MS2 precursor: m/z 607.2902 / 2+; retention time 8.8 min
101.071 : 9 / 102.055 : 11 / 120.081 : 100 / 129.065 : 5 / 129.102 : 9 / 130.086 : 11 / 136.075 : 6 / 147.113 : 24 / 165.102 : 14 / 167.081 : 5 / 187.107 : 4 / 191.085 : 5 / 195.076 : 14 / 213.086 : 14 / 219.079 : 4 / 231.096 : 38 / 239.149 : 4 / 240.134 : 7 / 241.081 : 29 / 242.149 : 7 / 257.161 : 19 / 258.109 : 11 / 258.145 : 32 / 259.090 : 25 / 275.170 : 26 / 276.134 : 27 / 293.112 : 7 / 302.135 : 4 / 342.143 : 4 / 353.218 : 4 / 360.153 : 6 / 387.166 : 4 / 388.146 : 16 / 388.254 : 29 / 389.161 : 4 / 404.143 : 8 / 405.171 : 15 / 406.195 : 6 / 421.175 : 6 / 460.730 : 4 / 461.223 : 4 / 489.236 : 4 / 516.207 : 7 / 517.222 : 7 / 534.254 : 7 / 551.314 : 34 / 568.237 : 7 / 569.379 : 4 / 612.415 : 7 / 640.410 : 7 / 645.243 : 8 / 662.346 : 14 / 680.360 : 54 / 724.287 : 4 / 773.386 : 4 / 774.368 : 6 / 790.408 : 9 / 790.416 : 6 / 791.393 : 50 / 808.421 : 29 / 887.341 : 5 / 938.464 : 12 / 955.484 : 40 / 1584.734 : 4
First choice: EEFQEYLQK
Match probability: 99%
Other candidates: none in contention
Molecular formula: C55H80N12O19
Precursor mass error: -0.3 ppm
Backbone bonds with an ion: 7 of 8
Explained peaks: 101.071 -> immonium Q | 102.055 -> a1 | 120.081 -> immonium F | 129.102 -> y1-H2O | 130.086 -> y1-NH3 | 136.075 -> immonium Y | 147.113 -> y1 | 231.096 -> a2 | 241.081 -> b2-H2O | 242.149 -> int LQ | 257.161 -> y2-H2O | 258.109 -> int QE | 258.145 -> y2-NH3 | 259.090 -> b2 | 275.170 -> y2 | 276.134 -> int FQ | 293.112 -> int EY | 388.146 -> b3-H2O | 388.254 -> y3 | 406.195 -> int EYL | 516.207 -> b4-H2O | 534.254 -> y8-NH3^2 | 551.314 -> y4 | 568.237 -> int FQEY | 645.243 -> b5-H2O | 662.346 -> y5-H2O | 680.360 -> y5 | 790.408 -> y6-H2O | 791.393 -> y6-NH3 | 808.421 -> y6 | 938.464 -> y7-NH3 | 955.484 -> y7

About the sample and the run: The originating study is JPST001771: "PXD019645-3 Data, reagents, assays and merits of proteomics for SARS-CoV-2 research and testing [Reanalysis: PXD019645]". Sample details: material: cells. Protease for the digest: trypsin. Analysis was carried out on Orbitrap Fusion Lumos.